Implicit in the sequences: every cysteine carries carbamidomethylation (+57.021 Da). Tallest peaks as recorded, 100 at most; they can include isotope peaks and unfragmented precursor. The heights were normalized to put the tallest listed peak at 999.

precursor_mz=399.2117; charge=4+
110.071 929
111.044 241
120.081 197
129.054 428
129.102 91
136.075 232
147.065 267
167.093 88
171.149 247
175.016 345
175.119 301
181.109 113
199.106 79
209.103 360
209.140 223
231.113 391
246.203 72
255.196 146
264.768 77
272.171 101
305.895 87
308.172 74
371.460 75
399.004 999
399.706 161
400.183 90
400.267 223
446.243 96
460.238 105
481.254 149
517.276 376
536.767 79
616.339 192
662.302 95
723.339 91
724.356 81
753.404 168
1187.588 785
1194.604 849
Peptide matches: {"VVAHPEHAHVAAAER": 0.99}
Modifications: none | Precursor mass error: +0.3 ppm | Matched intensity: 40% | Measured neutral mass: 1592.818 Da | Residues whose order the peaks leave open: V1-H4, P5-E6, H7-A8, A12-E14
Peak identities:
175.119 → y1 +R
446.243 → y4 +AAE
517.276 → y5 +A
616.339 → y6 +V
753.404 → y7 +H
481.254 → y9^2 +HA
1187.588 → y11 +PE
536.767 → y10-H2O^2
308.172 → b6-H2O^2
171.149 → a2
181.109 → internal AH-CO
209.103 → internal AH
110.071 → imm. H

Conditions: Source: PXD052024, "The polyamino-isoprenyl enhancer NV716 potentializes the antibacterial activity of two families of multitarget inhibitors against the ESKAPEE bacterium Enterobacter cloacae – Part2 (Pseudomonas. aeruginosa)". The sample was sourced from Pseudomonas aeruginosa BWHPSA046. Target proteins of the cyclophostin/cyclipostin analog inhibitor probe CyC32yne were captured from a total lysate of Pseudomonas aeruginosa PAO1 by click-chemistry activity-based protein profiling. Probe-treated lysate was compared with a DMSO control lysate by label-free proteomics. The sample: strain: PAO1; material: total cell lysate; extract: streptavidin enrichment of desthiobiotin-clicked proteins. The protease here was trypsin. The instrument was Q Exactive Plus. Fragments with a clear isotope pattern were recalculated as singly charged ions.